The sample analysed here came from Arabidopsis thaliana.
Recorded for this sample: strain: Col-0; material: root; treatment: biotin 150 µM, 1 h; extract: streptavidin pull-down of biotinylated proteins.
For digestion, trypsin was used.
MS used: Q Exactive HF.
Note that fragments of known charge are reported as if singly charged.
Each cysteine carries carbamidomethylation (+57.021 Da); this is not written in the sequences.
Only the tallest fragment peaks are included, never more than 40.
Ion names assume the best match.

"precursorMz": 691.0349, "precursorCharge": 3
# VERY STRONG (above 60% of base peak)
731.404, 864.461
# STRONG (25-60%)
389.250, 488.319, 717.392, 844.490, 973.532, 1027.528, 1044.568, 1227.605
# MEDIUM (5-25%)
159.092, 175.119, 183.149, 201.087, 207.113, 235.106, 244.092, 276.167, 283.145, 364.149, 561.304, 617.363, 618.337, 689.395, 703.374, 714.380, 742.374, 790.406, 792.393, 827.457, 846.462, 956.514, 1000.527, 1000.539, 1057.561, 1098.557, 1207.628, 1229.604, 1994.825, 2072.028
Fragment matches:
y1 +R	175.119
y3 +LT	389.250
y4 +V	488.319
y5 +E	617.363
y6 +N	731.404
y7 +L	844.490
y8 +E	973.532
y9 +A	1044.568
y10 +Y	1207.628
b2 +KF	276.167
b5 +VAD	561.304
b7 +GV	717.392
b8 +F	864.461
b9 +Y	1027.528
b10 +A	1098.557
b11 +E	1227.605
b14^2+ +LNE	792.393
y6-NH3	714.380
y7-NH3	827.457
y8-NH3	956.514
a7	689.395
int AE	201.087
int YA-CO	207.113
int YA	235.106
int NE	244.092
int YAE	364.149
Matches:
#1 KFVADGVFYAELNEVLTR [99%]
Monoisotopic mass: 2070.0786 Da | Matched intensity: 84% | Bonds covered: 12 of 17 | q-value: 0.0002 | Measured neutral mass: 2070.083 Da